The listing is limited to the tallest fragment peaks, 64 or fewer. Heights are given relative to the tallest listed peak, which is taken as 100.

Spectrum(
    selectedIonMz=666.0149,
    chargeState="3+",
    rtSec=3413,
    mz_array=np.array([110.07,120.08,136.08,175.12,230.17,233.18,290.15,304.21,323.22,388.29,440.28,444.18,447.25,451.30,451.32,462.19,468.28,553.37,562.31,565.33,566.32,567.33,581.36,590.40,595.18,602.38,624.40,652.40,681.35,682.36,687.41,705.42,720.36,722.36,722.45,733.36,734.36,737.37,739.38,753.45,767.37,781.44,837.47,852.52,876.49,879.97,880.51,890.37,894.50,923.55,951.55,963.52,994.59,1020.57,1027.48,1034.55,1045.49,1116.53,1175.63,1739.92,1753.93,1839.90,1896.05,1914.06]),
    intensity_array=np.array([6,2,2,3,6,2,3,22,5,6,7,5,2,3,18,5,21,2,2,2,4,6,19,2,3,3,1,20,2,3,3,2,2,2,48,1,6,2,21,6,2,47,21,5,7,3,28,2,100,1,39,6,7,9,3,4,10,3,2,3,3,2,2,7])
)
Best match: [TMTpro]-YLAEVAC[Trioxidation]GDDRK[TMTpro] (confidence 0.90)
Elemental formula: C72[13C]14H140N18[15N]4O29S | Theoretical neutral mass: 1995.0228 Da | Bond coverage: 11 of 11 | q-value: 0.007 | Protein match: 14-3-3 protein theta (Ywhaq, P68255) | Position in protein: 128-139 | Measured neutral mass: 1995.023 Da | Order not fixed by the main ion series: none
Assignments: 894.50: y5, 722.45: y3, 781.44: b4, 951.55: b6, 880.51: b5, 304.21: y2²⁺, 837.47: y4, 468.28: b1, 652.40: b3, 581.36: b2, 451.32: y1, 1045.49: y6, 876.49: y5-H2O, 440.28: a1, 753.45: a4, 444.18: int GDDR, 852.52: a5, 1116.53: y7, 1027.48: y6-H2O, 136.08: immonium Y, 590.40: y2-NH3, 553.37: a2, 705.42: y3-NH3, 624.40: a3, 923.55: a6

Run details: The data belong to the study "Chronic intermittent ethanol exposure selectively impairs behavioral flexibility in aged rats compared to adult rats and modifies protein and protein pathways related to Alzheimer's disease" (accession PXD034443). The sample was obtained from Rattus norvegicus. Proteolysis: trypsin. These spectra were measured on Q Exactive HF.